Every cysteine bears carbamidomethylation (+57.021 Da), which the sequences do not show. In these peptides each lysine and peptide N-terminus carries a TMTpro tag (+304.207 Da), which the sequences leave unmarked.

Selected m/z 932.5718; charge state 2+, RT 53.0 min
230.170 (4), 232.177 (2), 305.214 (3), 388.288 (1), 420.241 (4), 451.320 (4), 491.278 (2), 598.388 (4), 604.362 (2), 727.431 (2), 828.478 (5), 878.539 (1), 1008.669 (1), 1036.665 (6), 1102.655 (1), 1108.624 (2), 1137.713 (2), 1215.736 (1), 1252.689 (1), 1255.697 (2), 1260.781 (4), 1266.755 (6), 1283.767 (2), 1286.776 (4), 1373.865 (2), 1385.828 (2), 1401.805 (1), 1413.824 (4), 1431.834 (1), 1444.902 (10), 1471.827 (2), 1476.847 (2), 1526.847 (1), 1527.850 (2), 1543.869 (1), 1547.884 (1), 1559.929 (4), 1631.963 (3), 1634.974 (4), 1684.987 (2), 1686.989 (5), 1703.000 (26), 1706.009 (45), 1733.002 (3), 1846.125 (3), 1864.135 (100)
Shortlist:
- DALKTEFK (99%)
Molecular formula: C67[13C]21H145N13[15N]6O23 | Calculated monoisotopic mass: 1863.1287 Da | Mass error: +0.2 ppm | Matched intensity: 56% | Bonds covered: 7 of 7 | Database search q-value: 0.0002
Interpreted peaks: y1 451.320; y2 598.388; y3 727.431; y4 828.478; y5 1260.781; y6 1373.865; y7 1444.902; b1 420.241; b2 491.278; b3 604.362; b4 1036.665; b5 1137.713; b6 1266.755; b7 1413.824; a4 1008.669; a7 1385.828; precursor 1864.135; intact tag 305.214

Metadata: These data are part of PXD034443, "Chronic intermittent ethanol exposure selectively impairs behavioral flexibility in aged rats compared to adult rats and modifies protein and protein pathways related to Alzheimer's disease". Sample organism: Rattus norvegicus. Recorded for this sample: material: hippocampus; time: aged (70 weeks old at start); tmt mix: ethanol gavage and water gavage rats; fraction: 8. The digestion used trypsin. Data acquired on Q Exactive HF.